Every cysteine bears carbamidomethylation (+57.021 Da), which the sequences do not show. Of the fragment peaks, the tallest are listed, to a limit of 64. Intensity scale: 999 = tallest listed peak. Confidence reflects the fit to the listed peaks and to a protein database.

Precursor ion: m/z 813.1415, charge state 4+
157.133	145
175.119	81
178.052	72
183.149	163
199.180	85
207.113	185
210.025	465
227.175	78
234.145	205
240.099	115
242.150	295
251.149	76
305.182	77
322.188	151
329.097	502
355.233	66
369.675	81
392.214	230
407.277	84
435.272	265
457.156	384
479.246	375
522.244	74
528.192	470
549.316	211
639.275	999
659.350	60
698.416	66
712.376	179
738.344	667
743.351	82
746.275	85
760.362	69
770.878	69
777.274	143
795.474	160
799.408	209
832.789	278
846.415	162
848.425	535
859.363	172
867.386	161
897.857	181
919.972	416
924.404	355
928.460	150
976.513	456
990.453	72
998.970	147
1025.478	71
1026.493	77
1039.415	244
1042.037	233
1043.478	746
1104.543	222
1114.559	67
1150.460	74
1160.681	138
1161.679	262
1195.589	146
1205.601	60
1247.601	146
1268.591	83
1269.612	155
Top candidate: AILHNYSEDPITVR(cit)VELMENGEVCSSASK
How sure: 0.25
Other candidates: AILHNYSEDPITVRVELMEN(deam)GEVCSSASK [0.05]
Neutral mass: 3248.537 Da
Fragment matches (first sequence): a2 = 157.133; internal-IL-CO = 199.180; internal-IL = 227.175; y2 = 234.145; internal-LH = 251.149; y3 = 305.182; y7++ = 369.675; y4 = 392.214; a4 = 407.277; b4 = 435.272; y5 = 479.246; b9++ = 522.244; b5 = 549.316; y6 = 639.275; b6 = 712.376; y7 = 738.344; b7 = 799.408; y8 = 867.386; b16++ = 919.972; y9 = 924.404; b8 = 928.460; b17++ = 976.513; y18-NH3++ = 990.453; y18++ = 998.970; b9-H2O = 1025.478; b18++ = 1042.037; b9 = 1043.478; y11-NH3 = 1150.460; b22-H2O++ = 1247.601

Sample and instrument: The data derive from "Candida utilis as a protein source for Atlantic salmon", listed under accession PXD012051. Sample species: Salmo salar. Conditions of this sample: material: blood plasma. Proteolytic enzyme: trypsin. Acquisition was done on Q Exactive.